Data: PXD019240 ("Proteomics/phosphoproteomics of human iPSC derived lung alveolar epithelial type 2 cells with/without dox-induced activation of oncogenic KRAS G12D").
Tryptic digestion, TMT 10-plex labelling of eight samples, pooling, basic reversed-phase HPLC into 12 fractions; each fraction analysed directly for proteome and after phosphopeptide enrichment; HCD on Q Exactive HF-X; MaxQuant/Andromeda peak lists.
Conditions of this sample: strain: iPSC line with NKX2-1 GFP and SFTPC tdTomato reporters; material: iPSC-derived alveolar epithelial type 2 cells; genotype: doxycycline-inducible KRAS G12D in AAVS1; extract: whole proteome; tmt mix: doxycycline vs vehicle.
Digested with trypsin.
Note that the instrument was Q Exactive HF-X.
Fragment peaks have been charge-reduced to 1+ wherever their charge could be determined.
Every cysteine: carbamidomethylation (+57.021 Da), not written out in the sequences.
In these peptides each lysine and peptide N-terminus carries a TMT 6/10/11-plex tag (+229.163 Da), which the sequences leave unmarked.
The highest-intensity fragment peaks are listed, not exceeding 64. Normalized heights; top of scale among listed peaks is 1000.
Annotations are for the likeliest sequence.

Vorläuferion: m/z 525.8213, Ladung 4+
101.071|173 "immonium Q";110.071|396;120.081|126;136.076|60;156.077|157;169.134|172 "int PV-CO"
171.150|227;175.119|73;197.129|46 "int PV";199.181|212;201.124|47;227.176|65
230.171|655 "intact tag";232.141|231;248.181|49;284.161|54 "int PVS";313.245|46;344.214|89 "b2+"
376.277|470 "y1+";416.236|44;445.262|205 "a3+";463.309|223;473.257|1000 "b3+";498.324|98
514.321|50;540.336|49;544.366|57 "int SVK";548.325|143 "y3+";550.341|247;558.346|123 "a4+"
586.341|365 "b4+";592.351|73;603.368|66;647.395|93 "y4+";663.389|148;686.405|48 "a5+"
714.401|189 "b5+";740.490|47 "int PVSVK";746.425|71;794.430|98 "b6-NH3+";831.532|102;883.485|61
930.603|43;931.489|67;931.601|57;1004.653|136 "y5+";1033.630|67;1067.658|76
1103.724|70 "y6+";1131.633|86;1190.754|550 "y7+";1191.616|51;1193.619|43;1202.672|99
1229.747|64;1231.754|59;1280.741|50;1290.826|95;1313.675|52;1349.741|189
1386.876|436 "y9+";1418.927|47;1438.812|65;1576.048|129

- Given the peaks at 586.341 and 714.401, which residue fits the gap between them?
  Subtraction gives 128.060, which matches the residue mass of glutamine (Q) (128.059).

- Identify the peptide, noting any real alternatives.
  GGEIQPVSVKVGDK (prob. 99%)

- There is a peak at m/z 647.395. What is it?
  m/z 647.395 = y4+; the last 4 residues (VGDK), charge 1+.

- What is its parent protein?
  10 kDa heat shock protein, mitochondrial (HSPE1, P61604), residues 57 to 70.